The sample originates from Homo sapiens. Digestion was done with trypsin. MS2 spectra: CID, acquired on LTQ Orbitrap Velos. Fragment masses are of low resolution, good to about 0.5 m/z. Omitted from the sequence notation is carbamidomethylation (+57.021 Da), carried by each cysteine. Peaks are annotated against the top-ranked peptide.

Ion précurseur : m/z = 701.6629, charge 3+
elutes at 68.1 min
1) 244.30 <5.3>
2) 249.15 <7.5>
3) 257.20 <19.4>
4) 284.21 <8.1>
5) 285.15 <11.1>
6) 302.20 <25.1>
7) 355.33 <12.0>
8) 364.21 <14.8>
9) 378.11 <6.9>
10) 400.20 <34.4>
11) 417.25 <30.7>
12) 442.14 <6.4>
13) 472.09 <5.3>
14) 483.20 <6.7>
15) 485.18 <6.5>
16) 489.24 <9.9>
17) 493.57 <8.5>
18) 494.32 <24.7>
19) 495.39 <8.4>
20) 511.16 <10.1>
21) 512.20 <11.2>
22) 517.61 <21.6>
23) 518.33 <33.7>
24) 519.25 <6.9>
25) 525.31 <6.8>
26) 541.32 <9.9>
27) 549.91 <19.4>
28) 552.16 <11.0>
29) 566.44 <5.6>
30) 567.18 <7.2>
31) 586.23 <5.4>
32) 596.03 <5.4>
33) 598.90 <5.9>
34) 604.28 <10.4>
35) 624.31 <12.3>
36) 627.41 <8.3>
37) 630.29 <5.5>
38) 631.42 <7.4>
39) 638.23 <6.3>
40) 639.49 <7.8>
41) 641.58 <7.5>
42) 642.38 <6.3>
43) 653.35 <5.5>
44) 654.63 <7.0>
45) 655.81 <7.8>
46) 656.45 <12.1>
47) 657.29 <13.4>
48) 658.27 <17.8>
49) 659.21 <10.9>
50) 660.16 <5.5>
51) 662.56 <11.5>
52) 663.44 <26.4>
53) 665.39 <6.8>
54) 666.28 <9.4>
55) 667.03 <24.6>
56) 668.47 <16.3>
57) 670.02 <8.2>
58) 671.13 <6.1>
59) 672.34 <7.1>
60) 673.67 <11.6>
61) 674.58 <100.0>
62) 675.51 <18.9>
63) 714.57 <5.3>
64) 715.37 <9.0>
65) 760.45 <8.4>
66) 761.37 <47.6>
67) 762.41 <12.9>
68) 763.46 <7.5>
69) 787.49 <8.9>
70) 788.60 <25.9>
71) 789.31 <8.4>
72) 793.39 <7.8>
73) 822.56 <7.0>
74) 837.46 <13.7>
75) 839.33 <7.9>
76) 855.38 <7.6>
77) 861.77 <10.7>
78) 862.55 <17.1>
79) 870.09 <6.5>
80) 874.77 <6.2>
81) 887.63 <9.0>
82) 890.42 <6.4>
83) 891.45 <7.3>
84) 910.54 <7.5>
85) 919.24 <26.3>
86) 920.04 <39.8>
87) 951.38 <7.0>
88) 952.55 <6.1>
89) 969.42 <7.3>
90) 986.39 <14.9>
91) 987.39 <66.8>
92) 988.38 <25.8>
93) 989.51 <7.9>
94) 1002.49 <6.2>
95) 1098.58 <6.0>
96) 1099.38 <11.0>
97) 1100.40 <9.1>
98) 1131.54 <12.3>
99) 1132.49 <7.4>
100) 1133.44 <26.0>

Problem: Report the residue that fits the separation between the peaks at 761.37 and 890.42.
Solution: Spacing 129.05 -> glutamate (E), residue mass 129.04.

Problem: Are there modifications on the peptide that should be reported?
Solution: Yep: a heavy SILAC label on K6, oxidation on M9 and a heavy SILAC label on R17.

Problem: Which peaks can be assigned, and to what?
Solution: b2-NH3 = 249.15 | b3-NH3 = 364.21 | y3 = 442.14 | y8(2+) = 494.32 | b4-NH3 = 511.16 | y4 = 541.32 | b9-H2O(2+) = 549.91 | b5-H2O = 657.29 | b5-NH3 = 658.27 | y6 = 761.37 | y6 M+1 = 762.41 | y13(2+) = 788.60 | b6-H2O = 793.39 | y14(2+) = 861.77 | y7 = 890.42 | b8 = 969.42 | y8 = 987.39 | y8 M+1 = 988.38

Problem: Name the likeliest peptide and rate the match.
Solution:
* QHDFFK(+8)SAM(ox)PEGYVQER(+10) [99%]

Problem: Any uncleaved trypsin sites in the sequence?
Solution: None.